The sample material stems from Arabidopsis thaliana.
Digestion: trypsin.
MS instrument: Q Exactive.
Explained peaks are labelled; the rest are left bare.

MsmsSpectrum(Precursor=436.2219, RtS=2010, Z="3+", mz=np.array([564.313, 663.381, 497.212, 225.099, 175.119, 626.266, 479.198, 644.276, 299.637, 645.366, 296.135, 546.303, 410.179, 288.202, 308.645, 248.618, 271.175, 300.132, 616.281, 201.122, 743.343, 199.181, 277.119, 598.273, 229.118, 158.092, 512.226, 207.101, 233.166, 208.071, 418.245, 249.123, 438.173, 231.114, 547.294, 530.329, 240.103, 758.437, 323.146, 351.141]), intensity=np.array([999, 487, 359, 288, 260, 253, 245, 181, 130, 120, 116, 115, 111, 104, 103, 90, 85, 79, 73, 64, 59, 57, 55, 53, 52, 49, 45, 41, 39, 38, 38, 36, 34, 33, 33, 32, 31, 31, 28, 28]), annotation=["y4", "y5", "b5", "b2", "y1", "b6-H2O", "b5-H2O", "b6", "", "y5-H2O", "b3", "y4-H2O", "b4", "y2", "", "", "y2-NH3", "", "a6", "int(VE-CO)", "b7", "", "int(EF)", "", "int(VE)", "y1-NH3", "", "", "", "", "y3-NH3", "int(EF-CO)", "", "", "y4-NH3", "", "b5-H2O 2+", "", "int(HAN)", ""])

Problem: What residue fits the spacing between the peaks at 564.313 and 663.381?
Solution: The gap equals 99.068 and corresponds to valine (V), which has a residue mass of 99.068.

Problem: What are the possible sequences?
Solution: SHANSFVEFLR (confidence 0.99)

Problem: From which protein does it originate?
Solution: 60S ribosomal export protein NMD3 (AT9943_LOCUS6298, A0A7G2EB84), residues 328 to 338 (other genes whose proteins hold it: 3).

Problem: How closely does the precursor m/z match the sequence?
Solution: Theoretical m/z 436.2228; mass error -2.1 ppm.

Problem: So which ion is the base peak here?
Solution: That peak, m/z 564.313, is y4: the last 4 residues (EFLR), charge 1+.

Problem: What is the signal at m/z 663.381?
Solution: That peak, m/z 663.381, is y5: the last 5 residues (VEFLR), charge 1+.